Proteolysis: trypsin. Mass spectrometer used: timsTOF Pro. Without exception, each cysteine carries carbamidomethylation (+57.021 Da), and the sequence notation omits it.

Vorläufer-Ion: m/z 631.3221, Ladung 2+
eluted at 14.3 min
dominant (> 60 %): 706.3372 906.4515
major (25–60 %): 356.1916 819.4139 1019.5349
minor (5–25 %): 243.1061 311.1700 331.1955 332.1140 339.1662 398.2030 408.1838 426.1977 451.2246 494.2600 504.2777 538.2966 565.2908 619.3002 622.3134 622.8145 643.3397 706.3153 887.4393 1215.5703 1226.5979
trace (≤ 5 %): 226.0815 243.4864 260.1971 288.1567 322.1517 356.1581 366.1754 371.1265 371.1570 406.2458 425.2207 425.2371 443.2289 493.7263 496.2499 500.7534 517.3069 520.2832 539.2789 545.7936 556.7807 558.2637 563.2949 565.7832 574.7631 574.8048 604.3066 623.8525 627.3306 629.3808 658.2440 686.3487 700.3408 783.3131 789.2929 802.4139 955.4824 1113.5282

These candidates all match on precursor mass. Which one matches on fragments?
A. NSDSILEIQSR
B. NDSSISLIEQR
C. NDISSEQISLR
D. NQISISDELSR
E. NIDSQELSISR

D, that is, NQISISDELSR.

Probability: 99%
Peaks accounted for:
| m/z | ion |
|---|---|
| 226.0815 | b2-NH3 |
| 243.1061 | b2 |
| 288.1567 | SIS internal |
| 339.1662 | b3-NH3 |
| 356.1916 | b3 |
| 425.2207 | b4-H2O |
| 426.1977 | b4-NH3 |
| 443.2289 | b4 |
| 504.2777 | y4 |
| 538.2966 | b5-H2O |
| 539.2789 | b5-NH3 |
| 565.2908 | y10-H2O^2 |
| 565.7832 | y10-NH3^2 |
| 619.3002 | y5 |
| 622.3134 | p-H2O^2 |
| 622.8145 | p-NH3^2 |
| 643.3397 | b6 |
| 706.3372 | y6 |
| 819.4139 | y7 |
| 906.4515 | y8 |
| 1019.5349 | y9 |